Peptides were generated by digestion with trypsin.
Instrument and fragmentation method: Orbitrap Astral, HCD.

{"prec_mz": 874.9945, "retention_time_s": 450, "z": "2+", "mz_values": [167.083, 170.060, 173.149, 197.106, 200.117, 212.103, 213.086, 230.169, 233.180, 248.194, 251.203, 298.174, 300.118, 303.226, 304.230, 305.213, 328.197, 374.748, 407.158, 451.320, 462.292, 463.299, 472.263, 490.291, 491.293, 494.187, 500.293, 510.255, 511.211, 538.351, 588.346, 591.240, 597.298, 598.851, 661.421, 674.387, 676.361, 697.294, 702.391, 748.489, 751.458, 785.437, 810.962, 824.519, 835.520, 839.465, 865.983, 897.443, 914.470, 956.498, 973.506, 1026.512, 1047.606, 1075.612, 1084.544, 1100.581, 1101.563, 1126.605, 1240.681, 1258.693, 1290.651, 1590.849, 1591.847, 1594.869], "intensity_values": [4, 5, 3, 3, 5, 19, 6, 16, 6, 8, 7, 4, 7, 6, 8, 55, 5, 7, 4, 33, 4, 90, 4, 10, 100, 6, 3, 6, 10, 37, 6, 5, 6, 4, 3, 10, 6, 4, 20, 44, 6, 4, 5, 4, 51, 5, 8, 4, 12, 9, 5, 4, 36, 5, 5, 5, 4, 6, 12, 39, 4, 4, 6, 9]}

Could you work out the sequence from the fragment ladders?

For the precursor at m/z 874.9945 in charge state 2+, the neutral mass is 1747.974 Da.

y ions in order from the C-terminus, measured from water plus a proton (19.018):
y1 451.320: +432.302 = K(+304.21)
y2 538.351: +87.031 = S
y4 748.489: +210.138 = a gap that could be L/I + P
y5 835.520: +87.031 = S
y7 1047.606: +212.086 = a gap that could be D + P
y9 1258.693: +211.087 = a gap that could be N + P
The last y ion falls 490.29 short of MH+, which corresponds to W with the terminal +304.21

The b series is read from the N-terminus and starts from a proton (1.007):
b1 491.293: +490.286 = W with the terminal +304.21
b2 588.346: +97.053 = P
b3 702.391: +114.045 = N
b5 914.470: +212.079 = a gap that could be D + P

That gives [+304.2071]-WPN<gap 212.079>S<gap 210.138>SK[+304.2071]; these steps do not settle the rest.

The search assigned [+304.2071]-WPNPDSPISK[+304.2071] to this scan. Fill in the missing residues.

212.079 = PD (calculated 212.080)
210.138 = PI (calculated 210.137)
Peptide mass: 1747.975 Da (calculated).

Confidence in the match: 0.99
Identified fragments: 212.10 -> int PN; 213.09 -> int PD; 298.17 -> int SPI; 300.12 -> int PDS; 305.21 -> whole tag; 451.32 -> y_1; 463.30 -> a_1; 491.29 -> b_1; 510.26 -> int PDSPI; 511.21 -> int PNPDS; 538.35 -> y_2; 588.35 -> b_2; 674.39 -> a_3; 702.39 -> b_3; 748.49 -> y_4; 835.52 -> y_5; 865.98 -> precursor-H2O 2+; 897.44 -> b_5-NH3; 914.47 -> b_5; 1047.61 -> y_7; 1240.68 -> y_9-H2O; 1258.69 -> y_9